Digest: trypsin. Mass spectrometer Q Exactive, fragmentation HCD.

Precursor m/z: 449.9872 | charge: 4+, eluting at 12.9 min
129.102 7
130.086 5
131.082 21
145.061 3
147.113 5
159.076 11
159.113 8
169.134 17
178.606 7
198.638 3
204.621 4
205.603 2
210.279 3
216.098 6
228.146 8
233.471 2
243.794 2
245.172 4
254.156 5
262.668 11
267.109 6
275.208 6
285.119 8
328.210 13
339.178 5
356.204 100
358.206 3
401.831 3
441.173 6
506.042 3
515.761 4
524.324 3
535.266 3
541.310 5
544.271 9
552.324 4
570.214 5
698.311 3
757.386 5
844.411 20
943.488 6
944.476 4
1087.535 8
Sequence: RAQPVSAGSVSSEHEKK 0.99
PTMs: none; Elemental formula: C74H125N25O27; Monoisotopic mass: 1795.9177 Da; Error: +1.1 ppm; Intensity explained: 75%; Bond coverage: 11 of 16; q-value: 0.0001; Residues the ladder does not order: R1-A2, P4-V5, S6-A7, S12-E13, H14-E15
Peaks accounted for: 147.11: y1, 275.21: y2, 541.31: y4, 757.39: y6, 844.41: y7, 943.49: y8, 515.76: y9^2+, 1087.54: y10, 544.27: y10^2+, 228.15: b2, 356.20: b3, 178.61: b3^2+, 552.32: b5, 129.10: y1-H2O, 130.09: y1-NH3, 535.27: y10-H2O^2+, 339.18: b3-NH3, 328.21: a3, 131.08: internal SA-CO, 145.06: internal GS, 159.08: internal SA, 216.10: internal SAG, 267.11: internal EH, 441.17: internal SSEH